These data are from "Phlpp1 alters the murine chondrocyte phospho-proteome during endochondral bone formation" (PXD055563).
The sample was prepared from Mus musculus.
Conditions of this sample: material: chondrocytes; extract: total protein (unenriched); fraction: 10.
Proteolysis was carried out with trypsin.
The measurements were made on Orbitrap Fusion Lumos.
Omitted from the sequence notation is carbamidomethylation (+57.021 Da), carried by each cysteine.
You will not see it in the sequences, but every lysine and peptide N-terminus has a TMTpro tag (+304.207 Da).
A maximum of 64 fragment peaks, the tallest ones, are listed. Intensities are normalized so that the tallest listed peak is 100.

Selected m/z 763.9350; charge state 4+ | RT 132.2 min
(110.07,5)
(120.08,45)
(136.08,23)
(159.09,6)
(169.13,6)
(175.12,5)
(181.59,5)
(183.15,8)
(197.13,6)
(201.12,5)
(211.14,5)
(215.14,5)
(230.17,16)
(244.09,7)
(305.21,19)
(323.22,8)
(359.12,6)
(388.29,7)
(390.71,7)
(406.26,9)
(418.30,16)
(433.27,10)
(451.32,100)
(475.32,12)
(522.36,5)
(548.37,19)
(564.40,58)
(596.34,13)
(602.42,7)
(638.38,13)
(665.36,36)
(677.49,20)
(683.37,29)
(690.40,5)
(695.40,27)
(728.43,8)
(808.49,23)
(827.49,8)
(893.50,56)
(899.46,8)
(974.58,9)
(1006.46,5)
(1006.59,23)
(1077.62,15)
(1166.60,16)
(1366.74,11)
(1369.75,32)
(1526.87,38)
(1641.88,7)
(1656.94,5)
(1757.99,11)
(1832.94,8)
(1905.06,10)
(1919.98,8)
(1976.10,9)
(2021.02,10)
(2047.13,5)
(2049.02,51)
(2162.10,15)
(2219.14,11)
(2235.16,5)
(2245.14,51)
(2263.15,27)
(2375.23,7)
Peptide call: no peptide assigned